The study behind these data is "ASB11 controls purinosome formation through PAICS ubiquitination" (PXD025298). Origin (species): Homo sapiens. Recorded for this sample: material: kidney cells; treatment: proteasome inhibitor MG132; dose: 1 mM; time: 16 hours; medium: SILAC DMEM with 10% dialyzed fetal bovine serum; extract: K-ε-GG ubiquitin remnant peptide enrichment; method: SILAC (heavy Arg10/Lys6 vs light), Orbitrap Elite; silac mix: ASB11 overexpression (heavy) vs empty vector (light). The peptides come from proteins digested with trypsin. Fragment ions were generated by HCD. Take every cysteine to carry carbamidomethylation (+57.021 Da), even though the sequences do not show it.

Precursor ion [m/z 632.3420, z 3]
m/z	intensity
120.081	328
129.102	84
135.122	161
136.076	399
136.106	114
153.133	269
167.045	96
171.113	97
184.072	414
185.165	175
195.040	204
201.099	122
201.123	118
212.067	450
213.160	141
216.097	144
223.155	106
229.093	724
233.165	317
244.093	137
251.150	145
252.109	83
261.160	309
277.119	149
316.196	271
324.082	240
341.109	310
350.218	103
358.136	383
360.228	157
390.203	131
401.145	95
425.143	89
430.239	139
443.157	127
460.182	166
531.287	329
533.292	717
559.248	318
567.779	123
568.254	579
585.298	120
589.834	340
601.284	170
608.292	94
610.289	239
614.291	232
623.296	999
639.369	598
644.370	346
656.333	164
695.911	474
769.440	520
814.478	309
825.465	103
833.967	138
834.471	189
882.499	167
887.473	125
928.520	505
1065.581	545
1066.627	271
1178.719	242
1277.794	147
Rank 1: NNEFIVIHNGIITNYK[Label:13C(6)] (99%)
Modifications: a heavy SILAC label on K16
Calculated monoisotopic mass: 1894.0044 Da
Mass error: -0.1 ppm
Share of listed intensity explained: 66%
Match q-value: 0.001
From protein: Glutamine--fructose-6-phosphate aminotransferase [isomerizing] 1 (GFPT1, Q06210)
Taxon: Homo sapiens
Order not shown by the fragments: G10-I11
Explained peaks: y1 at 153.133; y2 at 316.196; y3 at 430.239; y4 at 531.287; y5 at 644.370; y7 at 814.478; y8 at 928.520; y9 at 1065.581; y9 2+ at 533.292; y10 2+ at 589.834; y11 2+ at 639.369; y12 2+ at 695.911; y13 2+ at 769.440; y14 2+ at 833.967; b2 at 229.093; b3 at 358.136; y1-H2O at 135.122; y1-NH3 at 136.106; b2-NH3 at 212.067; b3-NH3 at 341.109; a2 at 201.099; internal GI at 171.113; internal IV-CO at 185.165; internal IV at 213.160; internal TN at 216.097; internal IH-CO at 223.155; internal FI-CO at 233.165; internal NE at 244.093; internal IH at 251.150; internal HN at 252.109; internal FI at 261.160; internal EF at 277.119; internal VIH at 350.218; internal FIV at 360.228; internal EFI at 390.203; Imm-F at 120.081; Imm-Y at 136.076; y14 2+ isotope at 834.471